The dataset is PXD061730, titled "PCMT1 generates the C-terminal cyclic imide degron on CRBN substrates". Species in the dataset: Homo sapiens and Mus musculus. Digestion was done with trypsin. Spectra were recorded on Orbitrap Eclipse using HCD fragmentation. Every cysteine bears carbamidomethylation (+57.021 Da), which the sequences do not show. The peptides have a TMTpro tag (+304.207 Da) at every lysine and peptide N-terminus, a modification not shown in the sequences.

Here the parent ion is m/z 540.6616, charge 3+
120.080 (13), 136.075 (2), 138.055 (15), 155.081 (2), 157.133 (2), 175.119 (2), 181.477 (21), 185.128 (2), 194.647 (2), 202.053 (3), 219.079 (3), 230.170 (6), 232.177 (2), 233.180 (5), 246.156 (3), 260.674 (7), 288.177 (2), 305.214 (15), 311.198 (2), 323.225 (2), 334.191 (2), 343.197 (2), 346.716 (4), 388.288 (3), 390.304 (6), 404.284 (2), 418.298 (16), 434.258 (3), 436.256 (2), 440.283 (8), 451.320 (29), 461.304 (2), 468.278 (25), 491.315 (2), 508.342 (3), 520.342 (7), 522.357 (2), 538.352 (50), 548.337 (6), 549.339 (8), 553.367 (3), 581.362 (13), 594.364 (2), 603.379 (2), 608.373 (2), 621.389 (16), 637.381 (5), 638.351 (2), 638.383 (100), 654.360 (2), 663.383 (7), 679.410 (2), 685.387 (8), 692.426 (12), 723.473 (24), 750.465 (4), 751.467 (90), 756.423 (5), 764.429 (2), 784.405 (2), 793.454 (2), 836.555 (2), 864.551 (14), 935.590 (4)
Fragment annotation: 451.320 = y1 +K | 538.352 = y2 +S | 685.387 = y3 +M[+15.9949] | 343.197 = y3++ | 756.423 = y4 +A | 468.278 = b1 +Y | 581.362 = b2 +L | 638.383 = b3 +G | 751.467 = b4 +L | 864.551 = b5 +L | 935.590 = b6 +A | 520.342 = y2-H2O | 260.674 = y2-H2O++ | 621.389 = y3-CH4SO | 311.198 = y3-CH4SO++ | 334.191 = y3-H2O++ | 692.426 = y4-CH4SO | 440.283 = a1 | 553.367 = a2 | 723.473 = a4 | 836.555 = a5 | 157.133 = int. LA-CO | 185.128 = int. LA | 219.079 = int. AM[+15.9949] | 136.075 = imm(Y) | 305.214 = intact tag
Suggested sequence: YLGLLAM[+15.9949]SK (99%)
Molecular formula: C62[13C]14H128N12[15N]4O19S; Backbone bonds with an ion: 8 of 8; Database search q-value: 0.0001; Measured neutral mass: 1618.963 Da; Order not fixed by the main ion series: none